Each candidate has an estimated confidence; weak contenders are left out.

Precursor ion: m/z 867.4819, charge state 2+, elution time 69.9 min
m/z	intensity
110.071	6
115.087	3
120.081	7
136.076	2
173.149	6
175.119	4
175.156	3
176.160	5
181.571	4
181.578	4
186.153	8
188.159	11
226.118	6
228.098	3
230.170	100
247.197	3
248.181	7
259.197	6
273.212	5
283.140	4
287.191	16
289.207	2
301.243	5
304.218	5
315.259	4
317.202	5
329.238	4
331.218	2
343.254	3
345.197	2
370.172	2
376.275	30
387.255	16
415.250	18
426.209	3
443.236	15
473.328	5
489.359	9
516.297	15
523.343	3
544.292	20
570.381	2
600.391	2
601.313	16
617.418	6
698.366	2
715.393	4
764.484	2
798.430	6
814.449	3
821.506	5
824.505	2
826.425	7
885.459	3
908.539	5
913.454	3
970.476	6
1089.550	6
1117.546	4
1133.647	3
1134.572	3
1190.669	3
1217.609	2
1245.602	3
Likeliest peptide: (tmt)-GQEGPQSGFQLK(tmt) - 99%
Modifications: a TMT 6/10/11-plex tag on the N-terminus and a TMT 6/10/11-plex tag on K12
Mass error: -1.2 ppm
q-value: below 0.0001
Residues whose order the peaks leave open: none
Identified fragments:
120.081	Imm-F
226.118	int PQ
230.170	cleaved tag
259.197	a1
283.140	int GPQ
287.191	b1
370.172	int GPQS
376.275	y1
387.255	a2
415.250	b2
489.359	y2
516.297	a3
544.292	b3
600.391	y3-NH3
601.313	b4
617.418	y3
698.366	b5
764.484	y4
798.430	a6
821.506	y5
826.425	b6
885.459	a7
908.539	y6
913.454	b7
970.476	b8
1089.550	a9
1117.546	b9
1133.647	y8
1190.669	y9
1217.609	a10
1245.602	b10

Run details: Material from Mus musculus was analysed. The study asks how loss of the kinases NDR1 and NDR2 in neurons affects brain proteostasis, endocytosis and autophagy. Hippocampi from five neuron-specific Ndr1/2 double knockout mice and five control littermates at postnatal day 20 were TMT 10-plex labelled and analysed for total proteome and phosphoproteome. Only two runs are deposited: one high-pH fraction of the total proteome acquired with two fragmentation methods. Experimental condition: strain: C57BL/6J background; material: hippocampus; time: postnatal day 20; extract: total proteome (phospho-enrichment flow-through), high-pH reversed-phase fraction; tmt mix: 5 control and 5 Ndr1/2 double knockout hippocampi; fraction: high-pH fraction 4. Proteolysis was carried out with trypsin. Fragmentation by HCD; spectra measured on Orbitrap Eclipse.